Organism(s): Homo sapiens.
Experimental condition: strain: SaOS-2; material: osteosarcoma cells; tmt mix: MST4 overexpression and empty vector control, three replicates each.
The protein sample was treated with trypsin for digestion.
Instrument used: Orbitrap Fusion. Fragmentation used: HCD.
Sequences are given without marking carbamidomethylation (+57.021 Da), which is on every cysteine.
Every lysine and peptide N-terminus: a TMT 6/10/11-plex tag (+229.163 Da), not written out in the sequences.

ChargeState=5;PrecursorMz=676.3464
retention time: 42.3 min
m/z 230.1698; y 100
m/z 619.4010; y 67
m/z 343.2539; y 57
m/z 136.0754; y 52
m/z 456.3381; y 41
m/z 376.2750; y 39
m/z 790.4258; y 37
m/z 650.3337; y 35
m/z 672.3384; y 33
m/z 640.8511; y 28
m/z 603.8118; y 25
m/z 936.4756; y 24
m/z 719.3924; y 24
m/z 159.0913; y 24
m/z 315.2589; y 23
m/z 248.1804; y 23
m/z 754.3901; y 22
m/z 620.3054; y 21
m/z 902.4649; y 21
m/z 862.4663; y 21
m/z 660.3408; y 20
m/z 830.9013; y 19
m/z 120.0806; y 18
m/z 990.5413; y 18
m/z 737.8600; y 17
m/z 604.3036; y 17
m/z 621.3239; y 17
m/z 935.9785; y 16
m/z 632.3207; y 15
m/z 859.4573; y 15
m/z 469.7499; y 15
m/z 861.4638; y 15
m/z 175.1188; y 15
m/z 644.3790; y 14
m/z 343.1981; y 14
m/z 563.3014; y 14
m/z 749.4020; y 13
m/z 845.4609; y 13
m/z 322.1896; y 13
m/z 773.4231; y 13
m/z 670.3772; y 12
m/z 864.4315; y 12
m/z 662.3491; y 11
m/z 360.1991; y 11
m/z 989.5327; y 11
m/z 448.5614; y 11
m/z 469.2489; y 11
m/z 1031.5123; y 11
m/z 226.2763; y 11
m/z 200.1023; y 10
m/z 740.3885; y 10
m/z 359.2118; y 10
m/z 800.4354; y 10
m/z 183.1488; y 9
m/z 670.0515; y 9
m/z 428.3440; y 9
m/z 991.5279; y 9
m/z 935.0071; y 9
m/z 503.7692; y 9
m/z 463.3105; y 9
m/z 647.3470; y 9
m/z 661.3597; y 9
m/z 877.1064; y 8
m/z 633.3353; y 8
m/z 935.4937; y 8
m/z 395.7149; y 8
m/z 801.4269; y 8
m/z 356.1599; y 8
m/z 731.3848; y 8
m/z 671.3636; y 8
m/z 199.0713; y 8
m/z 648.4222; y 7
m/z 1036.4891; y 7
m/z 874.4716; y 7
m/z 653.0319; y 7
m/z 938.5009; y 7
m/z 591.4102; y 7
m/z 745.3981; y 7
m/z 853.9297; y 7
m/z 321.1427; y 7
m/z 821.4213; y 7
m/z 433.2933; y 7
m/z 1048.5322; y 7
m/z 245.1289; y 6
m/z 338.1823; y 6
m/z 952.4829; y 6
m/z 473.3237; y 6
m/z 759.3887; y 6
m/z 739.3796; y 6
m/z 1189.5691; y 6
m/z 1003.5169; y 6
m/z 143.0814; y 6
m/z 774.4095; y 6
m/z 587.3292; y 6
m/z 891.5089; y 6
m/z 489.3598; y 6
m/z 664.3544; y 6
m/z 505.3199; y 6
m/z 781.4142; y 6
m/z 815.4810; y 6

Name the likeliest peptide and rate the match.
EFGSVN[Deamidated]GDNKPIWMHAEEREESK
Conf.: 0.95

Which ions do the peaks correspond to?
230.17 [cleaved tag], 376.28 [y1], 650.33 [b4], 672.34 [y9++], 603.81 [y8++], 936.48 [y13++ isotope], 159.09 [imm(W)], 754.39 [b10++], 830.90 [y11++], 120.08 [imm(F)], 737.86 [y10++], 935.98 [y13++], 632.32 [b4-H2O], 859.46 [b12++], 563.30 [b3], 749.40 [b5], 864.43 [b6], 448.56 [y9+++], 359.21 [b1], 503.77 [y6++], 463.31 [y2], 877.11 [y18+++], 731.38 [b5-H2O], 1036.49 [b8], 781.41 [y15+++]

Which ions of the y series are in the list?
y1, y2, y6, y8, y9, y10, y11, y13, y15 and y18.